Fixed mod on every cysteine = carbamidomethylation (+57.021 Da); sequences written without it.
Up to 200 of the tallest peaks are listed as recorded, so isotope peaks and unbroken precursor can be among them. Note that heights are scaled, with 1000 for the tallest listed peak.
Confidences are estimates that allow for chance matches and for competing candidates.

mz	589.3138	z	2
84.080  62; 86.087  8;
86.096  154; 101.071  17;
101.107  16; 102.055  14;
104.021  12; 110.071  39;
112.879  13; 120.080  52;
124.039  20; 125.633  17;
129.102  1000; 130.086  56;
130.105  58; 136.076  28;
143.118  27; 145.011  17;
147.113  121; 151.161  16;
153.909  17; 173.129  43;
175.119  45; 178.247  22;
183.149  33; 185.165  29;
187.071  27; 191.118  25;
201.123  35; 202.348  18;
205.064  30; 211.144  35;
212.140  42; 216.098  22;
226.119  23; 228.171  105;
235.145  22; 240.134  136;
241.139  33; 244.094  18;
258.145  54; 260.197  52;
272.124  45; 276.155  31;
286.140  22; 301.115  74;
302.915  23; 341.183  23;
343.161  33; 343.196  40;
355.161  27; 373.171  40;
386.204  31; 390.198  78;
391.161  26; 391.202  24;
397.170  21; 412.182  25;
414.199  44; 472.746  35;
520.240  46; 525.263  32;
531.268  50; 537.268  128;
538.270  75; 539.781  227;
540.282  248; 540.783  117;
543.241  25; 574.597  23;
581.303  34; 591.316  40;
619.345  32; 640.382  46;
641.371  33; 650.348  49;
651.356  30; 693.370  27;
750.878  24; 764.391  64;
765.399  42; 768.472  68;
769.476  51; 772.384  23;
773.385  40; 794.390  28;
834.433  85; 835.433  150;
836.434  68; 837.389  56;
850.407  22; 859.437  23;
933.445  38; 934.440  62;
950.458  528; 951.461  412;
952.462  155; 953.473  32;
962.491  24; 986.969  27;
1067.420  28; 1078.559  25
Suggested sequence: VKDANIFNEK (0.99)
Modified residues: none
Monoisotopic mass: 1176.6139 Da
Mass error: -0.7 ppm
Backbone bonds with an ion: 9 of 9
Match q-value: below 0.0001
Precursor neutral mass: 1176.613 Da
Residues the ladder does not order: none
Peak identities:
imm K-NH3	84.08
imm L/I	86.10
imm K	101.11
imm E	102.06
imm F	120.08
y1-H2O	129.10
y1-NH3	130.09
y1-H2O iso1	130.11
y1	147.11
b2-NH3	211.14
b2	228.17
y2-H2O	258.15
y2	276.16
internal DAN	301.12
b3	343.20
y3-NH3	373.17
b7-NH3²⁺	386.20
y3	390.20
internal FNE	391.16
y3 iso1	391.20
internal DANI	414.20
y4-NH3	520.24
y9-NH3²⁺	531.27
y4	537.27
y4 iso1	538.27
y9²⁺	539.78
y9²⁺ iso1	540.28
y9²⁺ iso2	540.78
y5	650.35
y5 iso1	651.36
y6	764.39
y6 iso1	765.40
y7	835.43
y7 iso1	836.43
y8	950.46
y8 iso1	951.46
y8 iso2	952.46
y8 iso3	953.47
y9	1078.56

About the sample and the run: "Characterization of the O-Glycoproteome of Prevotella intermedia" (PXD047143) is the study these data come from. Source species: Prevotella intermedia ATCC 25611 = DSM 20706. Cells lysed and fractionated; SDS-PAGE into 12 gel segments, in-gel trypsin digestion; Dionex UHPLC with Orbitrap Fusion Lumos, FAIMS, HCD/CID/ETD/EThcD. Experimental condition: strain: ATCC 25611. The digesting enzyme was trypsin. Acquisition was done on Orbitrap Fusion Lumos.